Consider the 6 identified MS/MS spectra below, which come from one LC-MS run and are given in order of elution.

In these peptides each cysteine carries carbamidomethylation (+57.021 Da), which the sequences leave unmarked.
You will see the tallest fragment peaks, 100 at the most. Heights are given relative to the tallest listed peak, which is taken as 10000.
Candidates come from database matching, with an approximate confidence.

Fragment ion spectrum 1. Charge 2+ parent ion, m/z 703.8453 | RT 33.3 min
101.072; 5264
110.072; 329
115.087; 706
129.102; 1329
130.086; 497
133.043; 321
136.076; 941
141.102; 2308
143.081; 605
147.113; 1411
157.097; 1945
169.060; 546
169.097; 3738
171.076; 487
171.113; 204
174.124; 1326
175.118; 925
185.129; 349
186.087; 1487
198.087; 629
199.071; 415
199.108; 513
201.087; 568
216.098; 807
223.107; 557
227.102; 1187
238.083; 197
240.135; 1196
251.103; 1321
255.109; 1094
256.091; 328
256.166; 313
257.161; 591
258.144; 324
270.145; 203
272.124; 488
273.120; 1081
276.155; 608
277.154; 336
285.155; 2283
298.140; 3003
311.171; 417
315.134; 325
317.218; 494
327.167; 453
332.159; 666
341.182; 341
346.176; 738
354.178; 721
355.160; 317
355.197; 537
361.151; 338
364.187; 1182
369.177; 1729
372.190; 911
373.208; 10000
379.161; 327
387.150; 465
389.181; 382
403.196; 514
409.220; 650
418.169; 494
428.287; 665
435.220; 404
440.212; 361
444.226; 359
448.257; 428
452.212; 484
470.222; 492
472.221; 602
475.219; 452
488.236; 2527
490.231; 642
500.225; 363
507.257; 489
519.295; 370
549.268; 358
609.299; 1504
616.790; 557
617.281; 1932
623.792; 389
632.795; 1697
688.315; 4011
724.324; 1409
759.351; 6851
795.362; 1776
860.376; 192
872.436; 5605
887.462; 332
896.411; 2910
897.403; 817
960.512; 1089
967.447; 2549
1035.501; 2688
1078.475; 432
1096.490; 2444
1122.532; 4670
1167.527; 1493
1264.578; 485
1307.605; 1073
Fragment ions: 101.072 -> imm Q, 115.087 -> int. AA-CO, 129.102 -> a2, 130.086 -> y1-NH3, 136.076 -> imm Y, 143.081 -> int. AA, 147.113 -> y1, 157.097 -> b2, 185.129 -> int. LA, 186.087 -> int. GQ, 198.087 -> int. QS-H2O, 199.108 -> int. PE-CO, 201.087 -> int. AE, 216.098 -> int. QS, 223.107 -> int. SY-CO, 227.102 -> int. PE, 251.103 -> int. SY, 255.109 -> int. GQS-H2O, 256.166 -> int. LAA, 257.161 -> a3, 258.144 -> y2-H2O, 272.124 -> int. AAE, 273.120 -> int. GQS, 276.155 -> y2, 277.154 -> int. YL, 285.155 -> b3, 346.176 -> int. SYL-H2O, 354.178 -> b4-H2O, 355.160 -> b4-NH3, 355.197 -> y3-H2O, 361.151 -> int. QSY-H2O, 364.187 -> int. SYL, 372.190 -> b4, 373.208 -> y3, 379.161 -> int. QSY, 387.150 -> int. AAED, 470.222 -> y4-H2O, 488.236 -> y4, 616.790 -> y11-H2O 2+, 617.281 -> y5, 688.315 -> y6, 759.351 -> y7, 872.436 -> y8, 1035.501 -> y9, 1122.532 -> y10, 1307.605 -> y12
Ranked matches:
#1 VGQSYLAAEDPEK (0.99)
Calculated monoisotopic mass: 1405.6725 Da
Protein's organism: Myxococcus xanthus

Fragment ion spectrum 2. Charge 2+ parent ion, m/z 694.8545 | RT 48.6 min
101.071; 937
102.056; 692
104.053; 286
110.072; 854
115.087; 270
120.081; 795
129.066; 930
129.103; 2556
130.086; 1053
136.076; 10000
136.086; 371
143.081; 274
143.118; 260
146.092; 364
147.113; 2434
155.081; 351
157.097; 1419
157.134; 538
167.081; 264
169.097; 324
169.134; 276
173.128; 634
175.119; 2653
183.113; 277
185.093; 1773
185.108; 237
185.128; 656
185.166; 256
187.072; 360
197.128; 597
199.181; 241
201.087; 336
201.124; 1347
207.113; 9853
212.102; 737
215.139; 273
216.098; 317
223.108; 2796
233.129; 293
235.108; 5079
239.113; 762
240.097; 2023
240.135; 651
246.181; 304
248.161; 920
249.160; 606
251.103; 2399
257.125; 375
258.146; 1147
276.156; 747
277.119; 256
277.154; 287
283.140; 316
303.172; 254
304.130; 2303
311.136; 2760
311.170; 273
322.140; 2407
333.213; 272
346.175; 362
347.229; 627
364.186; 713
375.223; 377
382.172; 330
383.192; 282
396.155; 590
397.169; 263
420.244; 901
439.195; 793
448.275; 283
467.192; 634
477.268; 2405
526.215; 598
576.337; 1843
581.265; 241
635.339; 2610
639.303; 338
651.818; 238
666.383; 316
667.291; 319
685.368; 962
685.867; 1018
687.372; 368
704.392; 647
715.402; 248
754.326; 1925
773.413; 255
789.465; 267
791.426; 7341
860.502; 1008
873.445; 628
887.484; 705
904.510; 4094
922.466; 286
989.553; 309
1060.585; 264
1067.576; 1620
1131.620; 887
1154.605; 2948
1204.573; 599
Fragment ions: 101.071 -> imm Q, 129.103 -> y1-H2O, 130.086 -> y1-NH3, 136.076 -> imm Y, 147.113 -> y1, 157.097 -> int. VG, 173.128 -> int. LS-CO, 183.113 -> int. LS-H2O, 201.124 -> int. LS, 207.113 -> a2, 216.098 -> int. SQ, 223.108 -> int. YS-CO, 235.108 -> b2, 246.181 -> y2, 249.160 -> int. YL-CO, 251.103 -> int. YS, 277.154 -> int. YL, 304.130 -> b3-H2O, 322.140 -> b3, 333.213 -> y3, 346.175 -> int. SYL-H2O, 364.186 -> int. SYL, 420.244 -> y4, 467.192 -> b4-H2O, 477.268 -> y5, 576.337 -> y6, 687.372 -> y7-NH3, 704.392 -> y7, 773.413 -> y8-H2O, 791.426 -> y8, 887.484 -> y9-NH3, 904.510 -> y9, 1067.576 -> y10, 1154.605 -> y11
Ranked matches:
#1 AYSYLSQVGSSVK (0.99)
Calculated monoisotopic mass: 1387.6983 Da
Protein's organism: Myxococcus xanthus

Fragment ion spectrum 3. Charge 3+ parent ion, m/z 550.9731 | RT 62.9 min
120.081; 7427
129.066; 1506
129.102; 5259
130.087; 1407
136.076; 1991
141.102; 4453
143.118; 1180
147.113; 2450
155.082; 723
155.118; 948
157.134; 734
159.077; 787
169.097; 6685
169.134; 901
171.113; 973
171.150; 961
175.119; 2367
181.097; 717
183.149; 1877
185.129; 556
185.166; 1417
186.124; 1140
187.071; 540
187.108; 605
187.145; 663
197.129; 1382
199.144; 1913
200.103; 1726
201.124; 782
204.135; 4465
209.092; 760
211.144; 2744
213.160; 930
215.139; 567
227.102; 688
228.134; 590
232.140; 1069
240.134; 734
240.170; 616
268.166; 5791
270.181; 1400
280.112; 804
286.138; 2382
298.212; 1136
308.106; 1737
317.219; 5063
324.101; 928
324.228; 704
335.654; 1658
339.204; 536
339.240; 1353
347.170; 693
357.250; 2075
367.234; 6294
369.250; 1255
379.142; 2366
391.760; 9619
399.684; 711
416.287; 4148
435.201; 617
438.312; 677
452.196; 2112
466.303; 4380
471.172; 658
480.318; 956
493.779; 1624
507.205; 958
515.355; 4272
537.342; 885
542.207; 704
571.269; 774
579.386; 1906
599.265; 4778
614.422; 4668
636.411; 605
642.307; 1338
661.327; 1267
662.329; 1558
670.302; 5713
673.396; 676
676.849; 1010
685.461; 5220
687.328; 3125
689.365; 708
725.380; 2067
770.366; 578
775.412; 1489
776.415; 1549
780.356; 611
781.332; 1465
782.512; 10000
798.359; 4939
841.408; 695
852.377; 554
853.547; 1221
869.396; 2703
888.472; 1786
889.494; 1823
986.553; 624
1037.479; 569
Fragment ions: 120.081 -> imm F, 129.102 -> y1-H2O, 130.087 -> y1-NH3, 136.076 -> imm Y, 141.102 -> int. AP-CO, 143.118 -> int. AV-CO, 147.113 -> y1, 169.097 -> int. AP, 171.113 -> int. AV, 171.150 -> int. VV-CO, 185.166 -> int. VL-CO, 186.124 -> y2-H2O, 187.108 -> y2-NH3, 199.144 -> int. VV, 200.103 -> int. AQ, 204.135 -> y2, 213.160 -> int. VL, 240.134 -> int. APA, 268.166 -> int. PAV, 270.181 -> int. AVV, 280.112 -> int. CF-CO, 298.212 -> int. VVV, 308.106 -> int. CF, 317.219 -> y3, 324.101 -> int. YC, 335.654 -> b5 2+, 339.204 -> int. APAV, 347.170 -> int. FAQ, 367.234 -> int. PAVV, 369.250 -> int. AVVV, 379.142 -> int. CFA, 391.760 -> y8 2+, 399.684 -> b6 2+, 416.287 -> y4, 435.201 -> b7 2+, 452.196 -> b3, 466.303 -> int. PAVVV, 471.172 -> int. YCF, 507.205 -> int. CFAQ, 515.355 -> y5, 542.207 -> int. YCFA, 571.269 -> a4, 579.386 -> int. PAVVVL, 599.265 -> b4, 614.422 -> y6, 642.307 -> a5, 670.302 -> b5, 685.461 -> y7, 770.366 -> a6, 780.356 -> b6-H2O, 781.332 -> b6-NH3, 782.512 -> y8, 798.359 -> b6, 841.408 -> a7, 852.377 -> b7-NH3, 853.547 -> y9, 869.396 -> b7, 1037.479 -> b9
Ranked matches:
#1 KYCFAQAPAVVVLGK (0.99)
Calculated monoisotopic mass: 1649.8963 Da
Protein's organism: Myxococcus xanthus

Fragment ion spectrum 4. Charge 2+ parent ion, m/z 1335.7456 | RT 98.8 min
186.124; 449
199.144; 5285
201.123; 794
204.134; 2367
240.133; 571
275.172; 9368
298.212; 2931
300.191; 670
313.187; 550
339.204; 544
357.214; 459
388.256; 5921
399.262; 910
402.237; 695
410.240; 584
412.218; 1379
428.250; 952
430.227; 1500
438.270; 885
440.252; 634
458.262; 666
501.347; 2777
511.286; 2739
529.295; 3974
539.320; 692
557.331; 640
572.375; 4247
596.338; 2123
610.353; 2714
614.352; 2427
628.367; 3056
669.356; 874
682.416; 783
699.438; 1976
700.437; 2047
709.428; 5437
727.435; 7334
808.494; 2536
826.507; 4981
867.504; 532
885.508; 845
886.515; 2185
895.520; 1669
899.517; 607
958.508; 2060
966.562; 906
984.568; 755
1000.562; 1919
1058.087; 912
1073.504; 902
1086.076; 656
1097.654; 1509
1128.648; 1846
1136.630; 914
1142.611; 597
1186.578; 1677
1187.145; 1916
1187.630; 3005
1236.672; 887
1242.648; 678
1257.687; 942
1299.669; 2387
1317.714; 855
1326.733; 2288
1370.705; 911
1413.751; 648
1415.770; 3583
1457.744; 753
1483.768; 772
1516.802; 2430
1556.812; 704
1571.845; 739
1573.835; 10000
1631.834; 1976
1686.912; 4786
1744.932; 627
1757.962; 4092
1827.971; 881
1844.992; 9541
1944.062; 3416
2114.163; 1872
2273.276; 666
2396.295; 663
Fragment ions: 186.124 -> y2-H2O, 199.144 -> b2, 201.123 -> int. VT, 204.134 -> y2, 275.172 -> y3, 298.212 -> b3, 300.191 -> int. VVT, 313.187 -> int. QAL, 357.214 -> int. VVTG, 388.256 -> y4, 399.262 -> b4, 438.270 -> b5-H2O, 501.347 -> y5, 539.320 -> b6-H2O, 557.331 -> b6, 572.375 -> y6, 596.338 -> b7-H2O, 614.352 -> b7, 699.438 -> a8, 700.437 -> y7, 709.428 -> b8-H2O, 727.435 -> b8, 808.494 -> b9-H2O, 826.507 -> b9, 886.515 -> y8, 895.520 -> b10-H2O, 966.562 -> b11-H2O, 984.568 -> b11, 1000.562 -> y9, 1097.654 -> b12, 1128.648 -> y10, 1136.630 -> y23 2+, 1187.145 -> y24 2+, 1236.672 -> y25 2+, 1257.687 -> y11, 1326.733 -> p-H2O 2+, 1415.770 -> y13, 1516.802 -> y14, 1556.812 -> y15-NH3, 1573.835 -> y15, 1686.912 -> y16, 1757.962 -> y17, 1827.971 -> y18-NH3, 1844.992 -> y18, 1944.062 -> y19, 2114.163 -> y21, 2396.295 -> b24
Ranked matches:
#1 VVVTGTGLVSALGTGTEKNWQALIAGK (0.99)
Calculated monoisotopic mass: 2669.4752 Da
Protein's organism: Myxococcus xanthus

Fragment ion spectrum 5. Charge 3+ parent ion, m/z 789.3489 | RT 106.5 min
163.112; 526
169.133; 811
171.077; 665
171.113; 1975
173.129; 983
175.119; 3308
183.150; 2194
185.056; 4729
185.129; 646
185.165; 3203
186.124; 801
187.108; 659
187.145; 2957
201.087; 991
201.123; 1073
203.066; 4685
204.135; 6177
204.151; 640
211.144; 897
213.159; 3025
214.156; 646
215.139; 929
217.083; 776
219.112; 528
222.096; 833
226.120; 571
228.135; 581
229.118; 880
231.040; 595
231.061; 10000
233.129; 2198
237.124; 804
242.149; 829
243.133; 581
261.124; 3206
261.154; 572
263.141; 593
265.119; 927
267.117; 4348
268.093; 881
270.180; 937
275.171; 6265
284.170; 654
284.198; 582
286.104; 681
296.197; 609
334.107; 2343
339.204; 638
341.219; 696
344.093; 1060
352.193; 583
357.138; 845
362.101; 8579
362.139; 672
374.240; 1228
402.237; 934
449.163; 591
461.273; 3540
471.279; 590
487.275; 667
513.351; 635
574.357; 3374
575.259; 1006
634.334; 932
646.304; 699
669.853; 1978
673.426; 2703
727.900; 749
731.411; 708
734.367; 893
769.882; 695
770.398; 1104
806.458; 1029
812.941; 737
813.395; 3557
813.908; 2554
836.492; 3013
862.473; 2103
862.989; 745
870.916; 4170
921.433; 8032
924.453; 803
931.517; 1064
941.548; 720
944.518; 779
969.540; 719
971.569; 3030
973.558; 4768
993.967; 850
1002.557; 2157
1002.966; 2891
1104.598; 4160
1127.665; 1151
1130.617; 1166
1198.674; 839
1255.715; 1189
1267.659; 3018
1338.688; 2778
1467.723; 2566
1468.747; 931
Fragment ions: 171.113 -> int. VA, 173.129 -> int. LS-CO, 185.165 -> int. VL-CO, 186.124 -> y2-H2O, 187.108 -> y2-NH3, 201.087 -> int. AE, 201.123 -> int. LS, 203.066 -> a2, 204.135 -> y2, 213.159 -> int. VL, 217.083 -> int. TD, 228.135 -> int. VAG, 231.061 -> b2, 237.124 -> int. YT-CO, 263.141 -> int. YV, 265.119 -> int. YT, 275.171 -> y3, 334.107 -> a3, 344.093 -> b3-H2O, 362.101 -> b3, 374.240 -> y4, 461.273 -> y5, 487.275 -> y9 2+, 574.357 -> y6, 634.334 -> y11 2+, 669.853 -> y12 2+, 673.426 -> y7, 734.367 -> y13 2+, 769.882 -> y14 2+, 813.395 -> y15 2+, 836.492 -> y8, 870.916 -> y16 2+, 921.433 -> y17 2+, 973.558 -> y9, 993.967 -> y18-H2O 2+, 1002.966 -> y18 2+, 1104.598 -> y10, 1267.659 -> y11, 1338.688 -> y12, 1467.723 -> y13
Ranked matches:
#1 DDMYTDSAEAYMHYVLSVAGK (0.99)
Calculated monoisotopic mass: 2365.0242 Da
Protein's organism: Myxococcus xanthus

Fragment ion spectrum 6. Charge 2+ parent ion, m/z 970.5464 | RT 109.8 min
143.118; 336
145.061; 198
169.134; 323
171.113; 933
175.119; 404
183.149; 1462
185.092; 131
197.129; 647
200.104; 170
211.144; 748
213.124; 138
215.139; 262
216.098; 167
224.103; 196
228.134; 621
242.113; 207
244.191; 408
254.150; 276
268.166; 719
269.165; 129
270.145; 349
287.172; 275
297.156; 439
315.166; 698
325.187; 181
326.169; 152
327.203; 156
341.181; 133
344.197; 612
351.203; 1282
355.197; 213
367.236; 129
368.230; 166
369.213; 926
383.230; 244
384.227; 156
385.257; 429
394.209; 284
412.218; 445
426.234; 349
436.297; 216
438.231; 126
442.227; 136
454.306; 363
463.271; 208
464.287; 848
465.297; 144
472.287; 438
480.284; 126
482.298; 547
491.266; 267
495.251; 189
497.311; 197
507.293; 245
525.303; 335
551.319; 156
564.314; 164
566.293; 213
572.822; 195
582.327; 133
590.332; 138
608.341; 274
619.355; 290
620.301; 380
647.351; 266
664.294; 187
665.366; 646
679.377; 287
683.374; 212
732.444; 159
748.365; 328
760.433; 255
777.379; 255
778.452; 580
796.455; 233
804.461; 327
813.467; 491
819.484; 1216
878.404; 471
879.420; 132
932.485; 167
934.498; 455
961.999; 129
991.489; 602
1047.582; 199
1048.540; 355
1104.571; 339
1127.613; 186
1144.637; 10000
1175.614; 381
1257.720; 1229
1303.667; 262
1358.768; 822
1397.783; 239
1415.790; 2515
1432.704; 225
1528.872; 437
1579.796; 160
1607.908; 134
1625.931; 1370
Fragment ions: 143.118 -> a2, 145.061 -> int. GS, 171.113 -> b2, 175.119 -> y1, 183.149 -> int. PI-CO, 185.092 -> int. SP, 197.129 -> int. TI-H2O, 211.144 -> int. PI, 215.139 -> int. TI, 216.098 -> int. AGS, 224.103 -> int. GSP-H2O, 228.134 -> b3, 242.113 -> int. GSP, 268.166 -> int. PIG, 287.172 -> a4, 297.156 -> b4-H2O, 315.166 -> b4, 326.169 -> int. PID, 355.197 -> int. GSPI, 368.230 -> y3-NH3, 369.213 -> int. PIGT, 384.227 -> a5, 385.257 -> y3, 394.209 -> b5-H2O, 412.218 -> b5, 472.287 -> y4, 482.298 -> int. PIGTI, 497.311 -> a6, 507.293 -> b6-H2O, 525.303 -> b6, 564.314 -> b7-H2O, 572.822 -> y10 2+, 582.327 -> b7, 619.355 -> y5, 665.366 -> b8-H2O, 683.374 -> b8, 732.444 -> y6, 778.452 -> b9-H2O, 796.455 -> b9, 804.461 -> y15-H2O 2+, 813.467 -> y15 2+, 934.498 -> y8, 1047.582 -> y9, 1127.613 -> y10-NH3, 1144.637 -> y10, 1257.720 -> y11, 1358.768 -> y12, 1397.783 -> y13-H2O, 1415.790 -> y13, 1528.872 -> y14, 1607.908 -> y15-H2O, 1625.931 -> y15
Ranked matches:
#1 VAGSPIGTIPIDSLFSPIR (0.99)
Calculated monoisotopic mass: 1939.0779 Da
Protein's organism: Myxococcus xanthus

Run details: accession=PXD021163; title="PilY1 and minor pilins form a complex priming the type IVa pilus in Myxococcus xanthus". This sample is of Myxococcus xanthus DK 1622 origin. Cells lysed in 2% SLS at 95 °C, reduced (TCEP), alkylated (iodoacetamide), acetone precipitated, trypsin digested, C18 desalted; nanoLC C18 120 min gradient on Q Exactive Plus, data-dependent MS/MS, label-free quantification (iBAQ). The sample: strain: DK1622 derivative. Cleaved with trypsin.